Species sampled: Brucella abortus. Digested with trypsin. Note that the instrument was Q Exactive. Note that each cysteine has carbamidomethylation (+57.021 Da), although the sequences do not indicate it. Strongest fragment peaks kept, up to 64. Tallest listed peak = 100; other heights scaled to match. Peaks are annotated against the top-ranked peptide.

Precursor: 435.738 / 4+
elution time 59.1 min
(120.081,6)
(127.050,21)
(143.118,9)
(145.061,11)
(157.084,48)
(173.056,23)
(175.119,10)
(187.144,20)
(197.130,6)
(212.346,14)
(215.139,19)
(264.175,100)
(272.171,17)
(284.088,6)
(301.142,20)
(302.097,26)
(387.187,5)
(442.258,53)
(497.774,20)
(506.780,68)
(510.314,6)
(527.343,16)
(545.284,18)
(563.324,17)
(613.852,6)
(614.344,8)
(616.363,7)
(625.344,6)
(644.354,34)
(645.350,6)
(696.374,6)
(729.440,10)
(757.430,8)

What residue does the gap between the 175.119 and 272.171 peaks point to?
The gap equals 97.052 and corresponds to proline (P), which has a residue mass of 97.053.

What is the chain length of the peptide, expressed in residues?
A total of 16 residues.

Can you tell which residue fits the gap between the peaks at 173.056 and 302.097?
Spacing 129.041 -> glutamate (E), residue mass 129.043.

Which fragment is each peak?
y1 +R 175.12; y2 +P 272.17; y4 +VR 527.34; y4++ 264.18; y8++ 442.26; y9++ +E 506.78; y10++ +I 563.32; y11++ +T 613.85; b2 +GD 173.06; b3 +E 302.10; y4-NH3 510.31; y5-NH3 625.34; y6-NH3 696.37; y9-H2O++ 497.77; b3-H2O 284.09; a2 145.06; int(TI-CO) 187.14; int(TI-H2O) 197.13; int(TI) 215.14

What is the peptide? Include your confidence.
GDEIVTIEGLADVRPR (very high, 99%)

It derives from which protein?
Aconitate hydratase (acnA, Q57FS8), residues 833 to 848.

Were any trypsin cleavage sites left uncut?
No site was missed.

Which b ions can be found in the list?
b2 and b3.

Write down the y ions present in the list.
y1, y2, y4, y8, y9, y10 and y11.